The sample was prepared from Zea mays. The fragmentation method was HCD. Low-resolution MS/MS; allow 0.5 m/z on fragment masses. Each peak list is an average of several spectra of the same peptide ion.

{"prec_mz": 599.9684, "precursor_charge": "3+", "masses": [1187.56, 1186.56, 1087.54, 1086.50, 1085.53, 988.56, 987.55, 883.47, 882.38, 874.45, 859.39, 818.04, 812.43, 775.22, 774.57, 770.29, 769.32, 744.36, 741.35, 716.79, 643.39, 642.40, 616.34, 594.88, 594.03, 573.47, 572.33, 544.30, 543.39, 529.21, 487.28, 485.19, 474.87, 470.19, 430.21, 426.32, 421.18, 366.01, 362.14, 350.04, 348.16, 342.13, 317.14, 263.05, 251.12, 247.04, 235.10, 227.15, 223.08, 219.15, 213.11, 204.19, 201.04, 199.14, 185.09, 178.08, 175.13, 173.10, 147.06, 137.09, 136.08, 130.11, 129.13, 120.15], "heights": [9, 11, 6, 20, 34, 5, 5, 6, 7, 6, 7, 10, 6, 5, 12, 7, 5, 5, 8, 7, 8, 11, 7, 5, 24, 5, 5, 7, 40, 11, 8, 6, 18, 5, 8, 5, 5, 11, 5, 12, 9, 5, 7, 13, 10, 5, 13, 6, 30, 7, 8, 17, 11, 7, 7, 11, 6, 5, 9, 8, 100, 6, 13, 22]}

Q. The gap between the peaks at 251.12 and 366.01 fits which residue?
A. They sit 114.89 apart, and that matches aspartate (D) (residue mass 115.03).

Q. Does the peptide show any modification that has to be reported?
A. No, none to report.

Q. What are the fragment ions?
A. y(1) +K (147.06); y(2) +G (204.19); y(3) +I (317.14); y(5) +GL (487.28); y(6) +E (616.34); y(7) +K (744.36); y(8) +D (859.39); y(10) +PE (1085.53); y(10)^2+ (543.39); y(11) +T (1186.56); y(13)^2+ +FV (716.79); y(14)^2+ +D (774.57); y(15)^2+ +S (818.04); b(2) +YS (251.12); b(3) +D (366.01); b(13)^2+ (741.35); y(1)-H2O (129.13); y(8)-H2O^2+ (421.18); a(2) (223.08); a(4) (485.19); Imm-F (120.15); Imm-Y (136.08); y(10) isotope (1086.50); y(11) isotope (1187.56)

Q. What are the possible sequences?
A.
1) YSDFVTPEDKEGLIGK	99%

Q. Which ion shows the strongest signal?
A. Identity of m/z 136.08: Imm-Y - the immonium ion of tyrosine.

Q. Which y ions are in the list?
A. y1, y2, y3, y5, y6, y7, y8, y10, y11, y13, y14 and y15.

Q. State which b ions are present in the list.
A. b2, b3 and b13.